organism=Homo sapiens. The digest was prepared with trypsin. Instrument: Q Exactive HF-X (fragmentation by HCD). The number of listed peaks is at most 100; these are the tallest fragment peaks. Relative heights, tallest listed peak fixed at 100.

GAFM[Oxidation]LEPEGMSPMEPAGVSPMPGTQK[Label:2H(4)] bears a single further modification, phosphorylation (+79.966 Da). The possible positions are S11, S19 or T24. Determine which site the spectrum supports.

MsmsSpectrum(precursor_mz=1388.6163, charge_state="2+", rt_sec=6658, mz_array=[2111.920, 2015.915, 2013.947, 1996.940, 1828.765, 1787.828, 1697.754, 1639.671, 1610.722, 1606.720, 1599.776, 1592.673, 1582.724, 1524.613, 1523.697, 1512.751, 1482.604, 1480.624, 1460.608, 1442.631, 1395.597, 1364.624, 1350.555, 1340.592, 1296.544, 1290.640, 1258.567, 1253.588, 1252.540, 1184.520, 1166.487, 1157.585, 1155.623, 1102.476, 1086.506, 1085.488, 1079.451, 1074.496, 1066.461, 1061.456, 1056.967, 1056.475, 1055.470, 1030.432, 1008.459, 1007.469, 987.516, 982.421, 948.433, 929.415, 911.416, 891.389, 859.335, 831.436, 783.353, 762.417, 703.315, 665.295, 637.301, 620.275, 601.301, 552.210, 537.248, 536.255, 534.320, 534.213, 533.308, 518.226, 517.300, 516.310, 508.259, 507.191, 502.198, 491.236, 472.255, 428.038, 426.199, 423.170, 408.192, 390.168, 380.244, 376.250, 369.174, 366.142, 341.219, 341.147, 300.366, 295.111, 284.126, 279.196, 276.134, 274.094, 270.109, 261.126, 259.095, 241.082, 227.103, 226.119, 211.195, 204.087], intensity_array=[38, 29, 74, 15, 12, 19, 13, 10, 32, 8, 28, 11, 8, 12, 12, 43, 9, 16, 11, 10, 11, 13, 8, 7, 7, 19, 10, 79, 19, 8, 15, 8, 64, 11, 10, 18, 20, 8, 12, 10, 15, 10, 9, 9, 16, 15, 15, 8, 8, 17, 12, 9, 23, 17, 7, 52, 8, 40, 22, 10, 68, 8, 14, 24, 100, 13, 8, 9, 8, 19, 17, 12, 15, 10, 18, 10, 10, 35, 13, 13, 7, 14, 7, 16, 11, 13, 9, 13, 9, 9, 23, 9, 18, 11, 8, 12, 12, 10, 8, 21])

Take y3 at 380.244, y5 at 534.320 and y7 at 762.417: this evidence fits S19 and not T24. With the modification on S19 there is a fit to y10 at 1085.488, y12 at 1253.588 and y15 at 1610.722; with it on S11 there is not. The site is S19, that is, GAFM[Oxidation]LEPEGMSPMEPAGVS[Phospho]PMPGTQK[Label:2H(4)].

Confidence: 90%
Fragment annotation:
mz,ion
226.119,int PAG
227.103,int EP
261.126,int M[Oxidation]L
276.134,b3
279.196,y2
284.126,int PEG
295.111,int FM[Oxidation]
380.244,y3
390.168,int M[Oxidation]LE
408.192,int FM[Oxidation]L
423.170,b4
472.255,b5-CH4SO
502.198,int PEGMS
508.259,a5
516.310,y5-H2O
517.300,y5-NH3
534.320,y5
536.255,b5
601.301,b6-CH4SO
637.301,a6
665.295,b6
762.417,y7
831.436,y8-H3PO4
891.389,b8
929.415,y8
987.516,y10-H3PO4
1007.469,y20-H3PO4²⁺
1056.475,y20²⁺
1061.456,b10-H2O
1079.451,b10
1085.488,y10
1155.623,y12-H3PO4
1166.487,b11
1253.588,y12
1364.624,y13-H2O
1512.751,y15-H3PO4
1599.776,y16-H3PO4
1610.722,y15
1697.754,y16
1787.828,y18-H3PO4
2013.947,y20-H3PO4
2111.920,y20